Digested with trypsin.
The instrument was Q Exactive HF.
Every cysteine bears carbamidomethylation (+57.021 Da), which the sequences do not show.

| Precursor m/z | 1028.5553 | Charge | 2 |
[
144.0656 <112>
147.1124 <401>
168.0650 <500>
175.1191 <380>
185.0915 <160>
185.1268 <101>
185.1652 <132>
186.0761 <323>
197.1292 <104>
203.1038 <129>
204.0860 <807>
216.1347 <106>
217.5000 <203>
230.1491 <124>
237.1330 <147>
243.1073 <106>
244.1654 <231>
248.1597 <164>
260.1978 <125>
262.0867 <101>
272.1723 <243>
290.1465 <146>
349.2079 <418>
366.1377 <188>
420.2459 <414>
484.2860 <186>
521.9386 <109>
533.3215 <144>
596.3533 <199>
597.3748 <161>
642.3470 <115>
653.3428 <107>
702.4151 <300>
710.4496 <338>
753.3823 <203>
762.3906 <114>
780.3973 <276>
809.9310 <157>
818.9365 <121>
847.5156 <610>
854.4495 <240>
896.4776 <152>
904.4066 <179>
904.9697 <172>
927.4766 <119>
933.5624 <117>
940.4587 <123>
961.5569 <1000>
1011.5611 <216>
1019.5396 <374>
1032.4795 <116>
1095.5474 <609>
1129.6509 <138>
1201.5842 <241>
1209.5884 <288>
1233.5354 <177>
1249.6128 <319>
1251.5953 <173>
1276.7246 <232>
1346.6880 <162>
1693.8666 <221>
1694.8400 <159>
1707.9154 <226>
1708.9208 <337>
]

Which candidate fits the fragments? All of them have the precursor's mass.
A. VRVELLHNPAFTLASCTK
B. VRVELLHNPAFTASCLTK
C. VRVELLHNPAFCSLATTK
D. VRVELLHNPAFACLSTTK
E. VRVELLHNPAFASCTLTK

The peptide is VRVELLHNPAFCSLATTK (C).

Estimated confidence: 99%
Fragment annotation: {"y1+": 147.1124, "int. TT-H2O": 185.0915, "int. LA": 185.1268, "int. TT": 203.1038, "y2-H2O+": 230.1491, "y2+": 248.1597, "y3+": 349.2079, "y4+": 420.2459, "b4+": 484.2860, "y5+": 533.3215, "b5+": 597.3748, "b6+": 710.4496, "b13-H2O++": 753.3823, "b13++": 762.3906, "y7+": 780.3973, "b14-H2O++": 809.9310, "b14++": 818.9365, "b7+": 847.5156, "b15++": 854.4495, "b16-NH3++": 896.4776, "b16++": 904.9697, "y8+": 927.4766, "a8+": 933.5624, "b8+": 961.5569, "precursor-H2O++": 1019.5396, "y10+": 1095.5474, "b10+": 1129.6509, "y11+": 1209.5884, "b11+": 1276.7246, "b15+": 1707.9154, "b15+ isotope": 1708.9208}